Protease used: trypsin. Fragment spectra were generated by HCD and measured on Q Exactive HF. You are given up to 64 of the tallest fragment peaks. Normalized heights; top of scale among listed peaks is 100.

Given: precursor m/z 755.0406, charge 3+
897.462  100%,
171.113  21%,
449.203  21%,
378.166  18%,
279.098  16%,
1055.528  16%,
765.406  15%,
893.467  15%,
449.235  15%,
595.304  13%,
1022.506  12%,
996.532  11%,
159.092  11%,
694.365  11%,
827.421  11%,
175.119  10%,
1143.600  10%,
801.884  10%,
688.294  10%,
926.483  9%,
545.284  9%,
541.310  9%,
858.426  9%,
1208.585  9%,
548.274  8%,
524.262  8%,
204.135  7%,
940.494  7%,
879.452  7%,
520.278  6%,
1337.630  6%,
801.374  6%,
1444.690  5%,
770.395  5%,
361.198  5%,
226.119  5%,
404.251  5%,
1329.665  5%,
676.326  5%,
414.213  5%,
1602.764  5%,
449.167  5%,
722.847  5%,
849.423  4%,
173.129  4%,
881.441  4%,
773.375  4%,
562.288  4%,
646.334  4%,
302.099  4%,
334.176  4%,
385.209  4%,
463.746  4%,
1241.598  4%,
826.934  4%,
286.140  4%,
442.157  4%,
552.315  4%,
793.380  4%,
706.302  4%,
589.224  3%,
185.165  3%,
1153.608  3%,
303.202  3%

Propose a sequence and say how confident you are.
GRPYAPQGVEWEQAVAYWR 99%

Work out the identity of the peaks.
- Imm-W, 159.09
- y_1, 175.12
- internal GVE, 286.14
- internal VAY, 334.18
- y_2, 361.20
- b_8++, 414.21
- b_9++, 463.75
- y_3, 524.26
- b_5, 545.28
- y_4, 595.30
- y_5, 694.37
- y_6, 765.41
- b_7, 770.40
- b_8, 827.42
- y_7, 893.47
- b_9, 926.48
- y_8, 1022.51
- b_10, 1055.53
- y_9, 1208.59
- b_11, 1241.60
- y_10, 1337.63